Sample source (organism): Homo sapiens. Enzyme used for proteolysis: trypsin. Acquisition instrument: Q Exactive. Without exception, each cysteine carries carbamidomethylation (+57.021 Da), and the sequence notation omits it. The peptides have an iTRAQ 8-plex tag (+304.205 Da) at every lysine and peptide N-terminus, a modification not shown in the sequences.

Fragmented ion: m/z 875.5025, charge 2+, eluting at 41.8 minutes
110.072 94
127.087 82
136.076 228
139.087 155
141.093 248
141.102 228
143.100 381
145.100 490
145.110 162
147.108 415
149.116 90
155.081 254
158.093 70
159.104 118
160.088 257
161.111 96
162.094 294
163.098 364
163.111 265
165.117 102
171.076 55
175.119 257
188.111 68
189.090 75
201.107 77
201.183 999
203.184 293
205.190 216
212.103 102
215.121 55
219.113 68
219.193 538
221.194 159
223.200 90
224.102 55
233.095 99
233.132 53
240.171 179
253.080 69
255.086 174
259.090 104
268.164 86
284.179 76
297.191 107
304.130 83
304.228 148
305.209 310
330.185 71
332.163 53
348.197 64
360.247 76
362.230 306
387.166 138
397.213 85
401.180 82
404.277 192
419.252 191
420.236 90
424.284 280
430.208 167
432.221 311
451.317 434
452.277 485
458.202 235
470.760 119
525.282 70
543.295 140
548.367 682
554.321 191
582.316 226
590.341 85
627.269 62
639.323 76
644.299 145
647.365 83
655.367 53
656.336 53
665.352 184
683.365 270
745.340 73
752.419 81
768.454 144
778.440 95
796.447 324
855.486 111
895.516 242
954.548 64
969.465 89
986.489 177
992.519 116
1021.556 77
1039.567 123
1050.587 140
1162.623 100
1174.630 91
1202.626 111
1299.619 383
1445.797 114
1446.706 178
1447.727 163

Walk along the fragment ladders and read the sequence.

Taking the precursor at m/z 875.5025 with its charge of 2+, we get a neutral mass of 1748.990 Da.

y series, C-terminal residue first, counted from water plus a proton (19.018):
y1 451.317: +432.299 = K(+304.21)
y2 548.367: +97.050 = P
y4 768.454: +220.087 = a gap that may be G + Y (this step gives no order)
y5 855.486: +87.032 = S
y6 954.548: +99.062 = V
From the last y ion up to MH+: 795.45 = a gap (residues unknown)

b ladder (N-terminus first), start = proton (1.007):
b1 362.230: +361.223 = G with the terminal +304.21
b2 419.252: +57.022 = G
b3 582.316: +163.064 = Y
b4 683.365: +101.049 = T
b5 796.447: +113.082 = L/I
b6 895.516: +99.069 = V
b8 1039.567: +144.051 = a gap that may be G + S (this step gives no order)
b9 1202.626: +163.059 = Y
Going from the last b ion to the whole peptide (MH+ minus water): 529.36 = a gap that may be K(+304.21) + P (this step gives no order)

Given the precursor mass, the b ion at 1039.567 and the y ion at 768.454 break bonds that are 57.02 apart: G

The peptide GGYTLVSGYPK is the match, with a theoretical mass of 1748.992 Da. The ladders do not distinguish L from I.

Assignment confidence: 0.99
Fragment matches: y1 at 451.317; y2 at 548.367; y4 at 768.454; y5 at 855.486; y6 at 954.548; b1 at 362.230; b2 at 419.252; b3 at 582.316; b4 at 683.365; b5 at 796.447; b6 at 895.516; b8 at 1039.567; b9 at 1202.626; b4-H2O at 665.352; b5-H2O at 778.440; b8-H2O at 1021.556; a3 at 554.321; a4 at 655.367; a9 at 1174.630; immonium Y at 136.076; tag ion at 305.209
Further peaks fit a co-eluting peptide: FPTDQLTPDQER/2 at m/z 875.95, with y1 at 175.119; y3 at 432.221; y5 at 644.299; y6 at 745.340; y8 at 986.489; y11 at 1299.619; b10 at 1447.727